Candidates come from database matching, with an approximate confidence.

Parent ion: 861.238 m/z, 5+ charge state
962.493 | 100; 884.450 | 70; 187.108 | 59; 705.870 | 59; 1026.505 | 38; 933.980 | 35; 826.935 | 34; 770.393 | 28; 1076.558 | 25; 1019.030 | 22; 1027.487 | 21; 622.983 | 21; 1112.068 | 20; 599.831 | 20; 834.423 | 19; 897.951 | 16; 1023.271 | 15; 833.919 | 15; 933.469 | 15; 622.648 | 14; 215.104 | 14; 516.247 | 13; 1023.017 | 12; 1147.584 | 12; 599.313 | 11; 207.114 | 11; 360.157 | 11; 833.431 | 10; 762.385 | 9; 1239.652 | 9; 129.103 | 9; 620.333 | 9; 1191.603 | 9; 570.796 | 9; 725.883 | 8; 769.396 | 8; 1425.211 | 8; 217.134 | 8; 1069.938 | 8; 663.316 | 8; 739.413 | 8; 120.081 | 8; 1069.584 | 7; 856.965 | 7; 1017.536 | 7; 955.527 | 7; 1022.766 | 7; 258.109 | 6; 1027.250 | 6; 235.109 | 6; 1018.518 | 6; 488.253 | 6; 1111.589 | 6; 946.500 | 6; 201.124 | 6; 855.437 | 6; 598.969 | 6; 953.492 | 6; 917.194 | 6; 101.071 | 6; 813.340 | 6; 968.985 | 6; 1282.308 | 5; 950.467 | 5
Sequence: DVPFDGVFVAIGHVPNSEQAADLGVDLEPDGSIKVDRHMR (prob. 90%)
Modifications: none | Elemental formula: C188H293N53O61S | Backbone bonds with an ion: 15 of 39 | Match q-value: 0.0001 | Protein's organism: Nitratidesulfovibrio vulgaris | Precursor neutral mass: 4301.154 Da | Order not shown by the fragments: D1-V2, P3-V7, F8-V14, P15-Q19, P29-D30, G31-D36, R37-R40
Assigned peaks: 101.071: Q immonium; 120.081: F immonium; 187.108: a2; 201.124: SI internal; 215.104: b2; 258.109: EQ internal; 360.157: PFD internal; 516.247: PFDGV internal; 599.313: y4; 599.831: y10++; 622.983: y16+++; 663.316: PFDGVF internal; 705.870: y12++; 770.393: y13++; 826.935: y14++; 884.450: y15++; 933.980: y16++; 950.467: y26+++; 953.492: y17-H2O++; 962.493: y17++; 1019.030: y18++; 1076.558: y19++; 1112.068: y20++; 1147.584: y21++; 1191.603: y33+++; 1425.211: y26++

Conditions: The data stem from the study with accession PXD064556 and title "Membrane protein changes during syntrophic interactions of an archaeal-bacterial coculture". Species in the dataset: Nitratidesulfovibrio vulgaris str. Hildenborough and Methanococcus maripaludis S2. Recorded for this sample: material: whole cells; medium: CCMA medium, anaerobic, 37 °C; time: stationary phase. Proteins were subjected to digestion with trypsin. Instrument: Orbitrap Exploris 480, HCD.